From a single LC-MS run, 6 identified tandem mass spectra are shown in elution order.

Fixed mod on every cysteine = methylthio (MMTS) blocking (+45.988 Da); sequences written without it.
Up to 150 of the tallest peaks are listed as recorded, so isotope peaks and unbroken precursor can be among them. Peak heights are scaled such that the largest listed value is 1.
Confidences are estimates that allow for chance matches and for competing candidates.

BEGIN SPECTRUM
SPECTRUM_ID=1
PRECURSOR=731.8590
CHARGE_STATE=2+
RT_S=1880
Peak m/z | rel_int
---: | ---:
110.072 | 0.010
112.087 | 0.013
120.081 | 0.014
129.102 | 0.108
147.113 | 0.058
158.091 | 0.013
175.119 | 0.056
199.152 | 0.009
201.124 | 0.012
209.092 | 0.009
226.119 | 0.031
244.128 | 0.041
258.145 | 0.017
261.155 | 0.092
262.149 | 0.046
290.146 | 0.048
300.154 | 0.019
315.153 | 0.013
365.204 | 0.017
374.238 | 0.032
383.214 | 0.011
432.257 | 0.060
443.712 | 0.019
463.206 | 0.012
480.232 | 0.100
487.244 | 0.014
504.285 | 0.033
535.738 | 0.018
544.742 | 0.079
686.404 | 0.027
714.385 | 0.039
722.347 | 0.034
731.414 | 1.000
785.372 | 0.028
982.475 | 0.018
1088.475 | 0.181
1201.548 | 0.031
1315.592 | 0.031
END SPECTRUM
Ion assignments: 110.072 is imm H; 112.087 is imm R-NH3; 120.081 is imm F; 129.102 is y1-H2O; 147.113 is y1; 244.128 is y2-NH3; 261.155 is y2; 365.204 is b3; 374.238 is y3; 443.712 is b8²⁺; 463.206 is b4-NH3; 480.232 is b4; 535.738 is b10-H2O²⁺; 544.742 is b10²⁺; 722.347 is precursor-H2O²⁺; 785.372 is b7; 982.475 is y9; 1088.475 is b10; 1201.548 is b11; 1315.592 is b12
Match: RHADGTFTSDINK picked at isotope +1
Estimated probability: 99%
Lower-ranked matches: nothing close

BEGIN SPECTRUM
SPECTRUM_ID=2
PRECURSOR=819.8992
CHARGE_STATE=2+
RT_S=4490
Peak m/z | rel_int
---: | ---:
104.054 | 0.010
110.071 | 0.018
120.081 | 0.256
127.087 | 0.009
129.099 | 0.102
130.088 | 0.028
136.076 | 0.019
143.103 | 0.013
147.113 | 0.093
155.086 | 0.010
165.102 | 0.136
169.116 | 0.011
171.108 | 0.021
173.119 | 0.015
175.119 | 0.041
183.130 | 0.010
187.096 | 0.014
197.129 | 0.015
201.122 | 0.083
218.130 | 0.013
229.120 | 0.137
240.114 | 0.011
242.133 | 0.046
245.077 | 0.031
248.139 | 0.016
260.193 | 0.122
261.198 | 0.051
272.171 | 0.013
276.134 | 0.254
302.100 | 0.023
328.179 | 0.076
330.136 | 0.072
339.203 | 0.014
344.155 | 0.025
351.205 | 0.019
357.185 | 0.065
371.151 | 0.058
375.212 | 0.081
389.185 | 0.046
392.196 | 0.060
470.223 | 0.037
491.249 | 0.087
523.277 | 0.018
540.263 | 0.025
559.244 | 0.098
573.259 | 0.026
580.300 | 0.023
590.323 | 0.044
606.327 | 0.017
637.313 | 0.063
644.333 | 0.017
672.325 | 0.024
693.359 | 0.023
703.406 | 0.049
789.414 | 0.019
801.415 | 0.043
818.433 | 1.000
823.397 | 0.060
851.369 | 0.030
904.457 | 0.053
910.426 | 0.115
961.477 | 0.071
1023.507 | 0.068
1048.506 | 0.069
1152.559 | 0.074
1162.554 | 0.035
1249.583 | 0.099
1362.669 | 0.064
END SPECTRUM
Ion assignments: 104.054 is imm M; 120.081 is imm F; 130.088 is y1-NH3; 147.113 is y1; 248.139 is a2; 276.134 is b2; 392.196 is y3; 606.327 is y5; 693.359 is y6; 904.457 is y8; 961.477 is y9; 1048.506 is y10; 1162.554 is y11; 1249.583 is y12; 1362.669 is y13
Match: FQLSNSGPNSTINMK picked at isotope +1
Estimated probability: 99%
Lower-ranked matches: nothing close

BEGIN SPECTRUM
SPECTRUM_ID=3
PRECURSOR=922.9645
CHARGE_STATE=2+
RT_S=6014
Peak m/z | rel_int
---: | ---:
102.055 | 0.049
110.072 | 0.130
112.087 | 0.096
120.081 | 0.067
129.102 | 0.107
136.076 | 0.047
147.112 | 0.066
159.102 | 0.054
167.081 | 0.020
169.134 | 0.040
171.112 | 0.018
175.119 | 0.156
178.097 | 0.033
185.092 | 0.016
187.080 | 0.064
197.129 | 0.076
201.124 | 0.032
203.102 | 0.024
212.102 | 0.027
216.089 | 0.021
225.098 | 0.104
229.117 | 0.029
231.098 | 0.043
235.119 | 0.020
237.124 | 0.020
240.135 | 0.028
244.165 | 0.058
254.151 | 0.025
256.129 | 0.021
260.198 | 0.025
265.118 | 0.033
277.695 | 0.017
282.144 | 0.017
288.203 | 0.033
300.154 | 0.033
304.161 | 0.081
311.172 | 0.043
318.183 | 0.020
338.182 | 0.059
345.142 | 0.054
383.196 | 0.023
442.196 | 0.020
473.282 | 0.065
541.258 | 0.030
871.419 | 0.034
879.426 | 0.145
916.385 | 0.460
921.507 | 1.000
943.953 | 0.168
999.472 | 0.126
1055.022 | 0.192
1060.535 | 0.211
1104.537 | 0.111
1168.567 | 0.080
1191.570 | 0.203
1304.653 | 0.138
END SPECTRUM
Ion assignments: 102.055 is imm E; 112.087 is imm R-NH3; 175.119 is y1; 203.102 is a2; 231.098 is b2; 288.203 is y2; 311.172 is NPV internal; 345.142 is b3; 442.196 is b4; 473.282 is y4; 541.258 is b5; 1060.535 is y10; 1191.570 is y11; 1304.653 is y12
Match: TENPVIMGLSSQN(+0.98)GQLR
Estimated probability: 98%
Lower-ranked matches: nothing close

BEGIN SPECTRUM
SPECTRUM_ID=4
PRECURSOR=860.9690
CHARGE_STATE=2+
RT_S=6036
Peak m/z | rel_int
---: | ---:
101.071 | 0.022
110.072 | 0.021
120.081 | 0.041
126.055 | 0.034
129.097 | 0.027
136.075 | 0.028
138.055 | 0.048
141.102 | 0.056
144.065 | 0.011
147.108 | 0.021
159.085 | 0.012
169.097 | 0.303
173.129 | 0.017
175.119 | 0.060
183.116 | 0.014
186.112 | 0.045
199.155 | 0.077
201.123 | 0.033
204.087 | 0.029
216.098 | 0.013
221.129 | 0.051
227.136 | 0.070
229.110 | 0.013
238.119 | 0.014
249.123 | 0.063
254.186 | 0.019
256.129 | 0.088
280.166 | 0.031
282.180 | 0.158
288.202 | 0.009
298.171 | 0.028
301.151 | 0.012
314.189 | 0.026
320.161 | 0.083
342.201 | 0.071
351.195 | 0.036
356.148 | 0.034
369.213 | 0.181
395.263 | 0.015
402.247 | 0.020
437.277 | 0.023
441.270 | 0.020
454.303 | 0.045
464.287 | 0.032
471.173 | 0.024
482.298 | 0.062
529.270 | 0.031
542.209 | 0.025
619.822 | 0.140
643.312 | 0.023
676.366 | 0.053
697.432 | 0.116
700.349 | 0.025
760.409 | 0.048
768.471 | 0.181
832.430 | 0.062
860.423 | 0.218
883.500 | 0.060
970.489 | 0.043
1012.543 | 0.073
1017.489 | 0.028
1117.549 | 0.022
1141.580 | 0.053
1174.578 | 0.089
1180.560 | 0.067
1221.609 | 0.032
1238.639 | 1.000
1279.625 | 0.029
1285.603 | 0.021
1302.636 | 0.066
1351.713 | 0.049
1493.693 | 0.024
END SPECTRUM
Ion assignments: 141.102 is PA-CO internal; 169.097 is PA internal; 173.129 is a2; 175.119 is y1; 183.116 is b2-H2O; 201.123 is b2; 238.119 is SPA-H2O internal; 256.129 is SPA internal; 280.166 is b3-H2O; 282.180 is PAL internal; 288.202 is y2; 356.148 is PEE internal; 369.213 is b4; 402.247 is y3; 454.303 is a5; 464.287 is b5-H2O; 471.173 is PEED internal; 482.298 is b5; 542.209 is PEEDA internal; 619.822 is y11²⁺; 676.366 is y12²⁺; 697.432 is y6; 760.409 is y14²⁺; 768.471 is y7; 883.500 is y8; 1012.543 is y9; 1141.580 is y10; 1221.609 is y11-NH3; 1238.639 is y11; 1351.713 is y12
Match: LSPALPEEDAPVVNIR picked at isotope +1
Estimated probability: 99%
Lower-ranked matches: nothing close

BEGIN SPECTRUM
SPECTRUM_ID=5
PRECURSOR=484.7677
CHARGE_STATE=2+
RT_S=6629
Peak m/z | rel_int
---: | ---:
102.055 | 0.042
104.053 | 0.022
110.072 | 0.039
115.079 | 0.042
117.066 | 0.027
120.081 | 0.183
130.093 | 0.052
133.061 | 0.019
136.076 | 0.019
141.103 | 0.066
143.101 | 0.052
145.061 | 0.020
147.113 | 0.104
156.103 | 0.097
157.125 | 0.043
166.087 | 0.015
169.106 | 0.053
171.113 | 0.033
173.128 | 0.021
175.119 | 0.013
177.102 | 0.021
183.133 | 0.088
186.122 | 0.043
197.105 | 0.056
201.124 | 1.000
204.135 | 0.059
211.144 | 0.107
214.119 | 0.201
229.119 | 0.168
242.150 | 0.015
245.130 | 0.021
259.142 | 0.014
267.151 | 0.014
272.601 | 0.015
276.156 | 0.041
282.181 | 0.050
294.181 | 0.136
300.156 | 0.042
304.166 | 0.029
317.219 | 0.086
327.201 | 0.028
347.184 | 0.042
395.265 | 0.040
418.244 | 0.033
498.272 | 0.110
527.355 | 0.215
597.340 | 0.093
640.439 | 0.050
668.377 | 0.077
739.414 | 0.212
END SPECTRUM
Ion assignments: 120.081 is imm F; 147.113 is y1; 171.113 is AV internal; 201.124 is a2; 229.119 is b2; 242.150 is AAV internal; 294.181 is y2; 300.156 is b3; 304.166 is VGF internal; 418.244 is y8-NH3²⁺; 498.272 is y4; 597.340 is y5; 668.377 is y6; 739.414 is y7
Match: DIAAVGFFK picked at isotope +1
Estimated probability: 99%
Lower-ranked matches: nothing close

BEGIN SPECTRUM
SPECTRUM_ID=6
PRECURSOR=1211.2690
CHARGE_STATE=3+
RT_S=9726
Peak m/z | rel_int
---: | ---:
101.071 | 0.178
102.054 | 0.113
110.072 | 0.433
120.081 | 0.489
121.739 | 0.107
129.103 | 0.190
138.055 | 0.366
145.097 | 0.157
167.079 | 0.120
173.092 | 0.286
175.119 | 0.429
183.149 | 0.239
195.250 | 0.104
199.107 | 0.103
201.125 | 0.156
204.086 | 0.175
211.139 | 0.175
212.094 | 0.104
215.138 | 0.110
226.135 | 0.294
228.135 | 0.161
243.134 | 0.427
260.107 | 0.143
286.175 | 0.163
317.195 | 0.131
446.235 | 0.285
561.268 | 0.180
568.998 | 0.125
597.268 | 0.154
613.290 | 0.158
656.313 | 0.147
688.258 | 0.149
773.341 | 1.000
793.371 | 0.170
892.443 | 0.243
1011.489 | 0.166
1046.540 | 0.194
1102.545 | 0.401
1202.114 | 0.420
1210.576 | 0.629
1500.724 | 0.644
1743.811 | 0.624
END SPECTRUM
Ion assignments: 101.071 is imm Q; 102.054 is imm E; 120.081 is imm F; 145.097 is a2; 173.092 is b2; 175.119 is y1; 201.125 is TV internal; 215.138 is LE-CO internal; 228.135 is IN internal; 243.134 is LE internal; 286.175 is b3; 317.195 is y3; 446.235 is y4; 561.268 is y5; 613.290 is b6-H2O; 773.341 is y7; 1102.545 is y20²⁺; 1500.724 is y27²⁺
Match: TALETDPQNQETVLINSFESSLAQLKPDDEAAR picked at isotope +1
Estimated probability: 90%
Lower-ranked matches: nothing close

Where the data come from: Derived from Gallus gallus. Experimental condition: strain: specific-pathogen-free White Leghorn; material: spleen; time: 4 days post-infection. Proteins were subjected to digestion with trypsin. Spectrometer: Q Exactive.